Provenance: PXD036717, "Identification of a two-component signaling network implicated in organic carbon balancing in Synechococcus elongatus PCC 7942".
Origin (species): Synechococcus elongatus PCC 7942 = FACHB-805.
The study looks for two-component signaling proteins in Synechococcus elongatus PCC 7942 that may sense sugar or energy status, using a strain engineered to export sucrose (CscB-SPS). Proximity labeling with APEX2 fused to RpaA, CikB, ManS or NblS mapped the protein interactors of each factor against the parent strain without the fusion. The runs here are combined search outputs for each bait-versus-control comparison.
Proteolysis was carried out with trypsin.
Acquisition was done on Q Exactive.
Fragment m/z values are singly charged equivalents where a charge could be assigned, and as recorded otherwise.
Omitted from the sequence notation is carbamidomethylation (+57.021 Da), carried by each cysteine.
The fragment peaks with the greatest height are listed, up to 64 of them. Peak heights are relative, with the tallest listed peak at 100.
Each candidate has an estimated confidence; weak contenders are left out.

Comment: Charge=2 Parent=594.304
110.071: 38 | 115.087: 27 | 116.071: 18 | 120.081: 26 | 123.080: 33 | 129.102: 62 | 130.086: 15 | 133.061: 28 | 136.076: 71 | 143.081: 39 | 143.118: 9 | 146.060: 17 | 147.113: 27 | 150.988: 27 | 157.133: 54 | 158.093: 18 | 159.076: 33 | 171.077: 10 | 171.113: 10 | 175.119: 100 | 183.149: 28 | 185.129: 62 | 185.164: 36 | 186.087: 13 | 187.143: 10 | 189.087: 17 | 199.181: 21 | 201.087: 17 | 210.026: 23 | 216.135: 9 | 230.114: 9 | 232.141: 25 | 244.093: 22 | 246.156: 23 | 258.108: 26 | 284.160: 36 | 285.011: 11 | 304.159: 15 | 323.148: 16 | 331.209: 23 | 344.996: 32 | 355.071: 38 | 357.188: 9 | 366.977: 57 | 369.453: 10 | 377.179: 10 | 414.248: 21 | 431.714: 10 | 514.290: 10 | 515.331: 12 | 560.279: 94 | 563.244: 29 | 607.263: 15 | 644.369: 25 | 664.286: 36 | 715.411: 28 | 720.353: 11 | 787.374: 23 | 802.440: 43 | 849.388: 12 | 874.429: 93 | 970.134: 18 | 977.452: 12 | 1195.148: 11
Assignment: AADQSAEAIVGR
Est. probability: 0.99
PTMs: none | Calculated monoisotopic mass: 1186.5942 Da | Observed mass: 1186.593 Da | Order not fixed by the main ion series: A8-I9
Fragment assignments: 175.12 y1, 232.14 y2, 331.21 y3, 515.33 y5, 644.37 y6, 715.41 y7, 802.44 y8, 143.08 b2, 258.11 b3, 158.09 y1-17, 115.09 a2, 230.11 a3